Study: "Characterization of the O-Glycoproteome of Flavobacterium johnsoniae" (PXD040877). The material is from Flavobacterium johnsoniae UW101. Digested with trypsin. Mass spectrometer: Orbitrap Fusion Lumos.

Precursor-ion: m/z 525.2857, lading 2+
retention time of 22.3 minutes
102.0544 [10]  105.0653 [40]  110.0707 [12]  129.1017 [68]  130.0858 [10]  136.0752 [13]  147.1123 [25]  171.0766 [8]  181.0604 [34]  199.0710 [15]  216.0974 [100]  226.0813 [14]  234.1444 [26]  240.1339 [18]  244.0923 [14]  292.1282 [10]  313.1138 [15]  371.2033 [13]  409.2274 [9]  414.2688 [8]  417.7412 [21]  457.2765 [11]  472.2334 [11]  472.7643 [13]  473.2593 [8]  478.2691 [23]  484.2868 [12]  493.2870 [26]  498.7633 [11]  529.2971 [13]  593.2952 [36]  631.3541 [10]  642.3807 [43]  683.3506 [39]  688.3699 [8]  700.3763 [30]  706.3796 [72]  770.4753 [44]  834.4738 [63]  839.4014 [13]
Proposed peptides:
1) SQKLDAM[+15.9949]LK (confident)
Modified residues: oxidation on M7; Monoisotopic mass: 1048.5587 Da; Precursor error: -1.7 ppm; Matched intensity: 64%; Bonds covered: 5 of 8; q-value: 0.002; Protein match: GldL (gldL, A5FIS9); Residues the ladder does not order: S1-Q2, A6-L8
Peak labels:
129.10  y1-H2O
130.09  y1-NH3
147.11  y1
199.07  b2-NH3
216.10  b2
409.23  y7-NH3^2
414.27  y4-CH4SO
417.74  y7^2
457.28  b4
472.76  y8-H2O^2
473.26  y8-NH3^2
478.27  y4
493.29  precursor-CH4SO^2
529.30  y5-CH4SO
593.30  y5
642.38  y6-CH4SO
688.37  y6-H2O
706.38  y6
770.48  y7-CH4SO
834.47  y7